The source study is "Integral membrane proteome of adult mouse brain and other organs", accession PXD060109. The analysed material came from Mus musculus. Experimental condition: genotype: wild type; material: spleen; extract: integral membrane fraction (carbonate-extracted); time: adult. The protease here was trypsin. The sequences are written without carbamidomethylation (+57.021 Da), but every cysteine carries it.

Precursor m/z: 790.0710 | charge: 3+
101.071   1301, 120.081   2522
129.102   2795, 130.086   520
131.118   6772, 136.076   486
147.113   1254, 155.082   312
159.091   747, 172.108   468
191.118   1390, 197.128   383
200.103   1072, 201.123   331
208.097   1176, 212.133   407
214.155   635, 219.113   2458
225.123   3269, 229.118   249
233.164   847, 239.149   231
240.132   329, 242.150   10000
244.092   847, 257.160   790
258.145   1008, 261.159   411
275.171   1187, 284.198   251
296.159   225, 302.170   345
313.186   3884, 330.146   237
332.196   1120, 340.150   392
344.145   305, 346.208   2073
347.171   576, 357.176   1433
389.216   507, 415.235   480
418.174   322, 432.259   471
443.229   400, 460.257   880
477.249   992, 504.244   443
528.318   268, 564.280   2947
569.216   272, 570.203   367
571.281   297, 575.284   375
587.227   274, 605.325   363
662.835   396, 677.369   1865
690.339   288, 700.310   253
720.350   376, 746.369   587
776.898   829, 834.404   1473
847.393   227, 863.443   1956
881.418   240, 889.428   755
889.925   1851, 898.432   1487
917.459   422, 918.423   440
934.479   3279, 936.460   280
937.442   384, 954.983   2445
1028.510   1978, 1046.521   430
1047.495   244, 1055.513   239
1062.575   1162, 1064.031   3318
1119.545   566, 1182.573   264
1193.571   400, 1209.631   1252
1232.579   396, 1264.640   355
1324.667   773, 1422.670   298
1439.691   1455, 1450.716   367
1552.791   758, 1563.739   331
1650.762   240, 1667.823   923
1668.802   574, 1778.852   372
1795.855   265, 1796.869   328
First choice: LQAFLQDLDDFKAWLSMAQK (very high)
PTMs: none
Chemical formula: C109H166N26O31S
Error: -0.9 ppm
Matched intensity: 81%
Cleavages seen: 18 of 19
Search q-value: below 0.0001
Source protein: Spectrin beta chain, erythrocytic (Sptb, P15508)
Residues: 1055-1074
Species: Mus musculus
Measured neutral mass: 2367.191 Da
Annotation: y1 147.113; y2 275.171; y3 346.208; y4 477.249; y5 564.280; y6 677.369; y7 863.443; y8 934.479; y9 1062.575; y10 1209.631; y10(2+) 605.325; y11 1324.667; y11(2+) 662.835; y12 1439.691; y12(2+) 720.350; y13 1552.791; y13(2+) 776.898; y14 1667.823; y14(2+) 834.404; y15 1795.855; y15(2+) 898.432; y16(2+) 954.983; y17(2+) 1028.510; y18(2+) 1064.031; b2 242.150; b3 313.186; b4 460.257; y1-H2O 129.102; y1-NH3 130.086; y2-H2O 257.160; y2-NH3 258.145; y8-NH3 917.459; y12-NH3 1422.670; y14-NH3 1650.762; y15-NH3 1778.852; y15-H2O(2+) 889.428; y15-NH3(2+) 889.925; y18-NH3(2+) 1055.513; y19-NH3(2+) 1119.545; b2-NH3 225.123; b3-NH3 296.159; b4-NH3 443.229; a2 214.155; a4 432.259; internal QA-CO 172.108; internal AF-CO 191.118; internal QA 200.103; internal LS 201.123; internal AF 219.113; internal DL 229.118; internal FL-CO 233.164; internal QD 244.092; internal FL 261.159; internal AFL 332.196; internal DLD 344.145; internal QAF 347.171; internal LQD 357.176; internal FLQ 389.216; internal SMAQ 418.174; internal FLQD 504.244; imm Q 101.071; imm F 120.081; imm W 159.091; y15 M+1 1796.869